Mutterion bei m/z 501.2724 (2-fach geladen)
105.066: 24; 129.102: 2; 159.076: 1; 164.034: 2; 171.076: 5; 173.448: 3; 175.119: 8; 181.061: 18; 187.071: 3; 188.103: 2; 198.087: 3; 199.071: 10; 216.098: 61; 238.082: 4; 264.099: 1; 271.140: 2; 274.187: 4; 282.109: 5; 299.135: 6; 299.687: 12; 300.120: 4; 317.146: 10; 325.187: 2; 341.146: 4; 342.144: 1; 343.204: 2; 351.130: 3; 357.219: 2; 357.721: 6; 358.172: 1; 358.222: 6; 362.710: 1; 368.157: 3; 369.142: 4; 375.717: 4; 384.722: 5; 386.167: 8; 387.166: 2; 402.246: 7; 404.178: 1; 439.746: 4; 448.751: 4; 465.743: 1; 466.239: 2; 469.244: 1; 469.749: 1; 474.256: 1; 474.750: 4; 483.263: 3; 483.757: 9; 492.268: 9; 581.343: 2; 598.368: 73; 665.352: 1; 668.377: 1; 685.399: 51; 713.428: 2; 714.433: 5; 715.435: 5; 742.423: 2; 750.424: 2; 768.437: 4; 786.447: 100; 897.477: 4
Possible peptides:
  SQTSPVQVR | 0.99
Modifications: none | Calculated mass: 1000.5302 Da | Precursor mass error: +0.1 ppm | Intensity explained: 72% | Bonds covered: 6 of 8
Peaks accounted for: 786.447 -> y7, 598.368 -> y5, 216.098 -> b2, 685.399 -> y6, 299.687 -> y5++, 317.146 -> b3, 199.071 -> b2-NH3, 492.268 -> precursor-H2O++, 386.167 -> b4-H2O, 175.119 -> y1, 402.246 -> y3, 299.135 -> b3-H2O, 384.722 -> y7-H2O++, 300.120 -> b3-NH3, 897.477 -> y8-NH3, 768.437 -> y7-H2O, 274.187 -> y2, 448.751 -> y8-H2O++, 198.087 -> b2-H2O, 188.103 -> a2, 581.343 -> y5-NH3, 343.204 -> y6++, 325.187 -> int. PVQ, 404.178 -> b4, 668.377 -> y6-NH3

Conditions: Anaerobic cultures treated 4 h with 50 µM urolithin M6 or DMSO; cells pelleted, PBS-washed, sonicated in Tris/NaCl lysis buffer with protease inhibitors; soluble proteins analysed by untargeted LC-MS/MS on an Orbitrap Fusion. Sample conditions: material: cell lysate; treatment: vehicle (DMSO); time: 4 h. Proteolysis: trypsin. The peptides were measured on Orbitrap Fusion.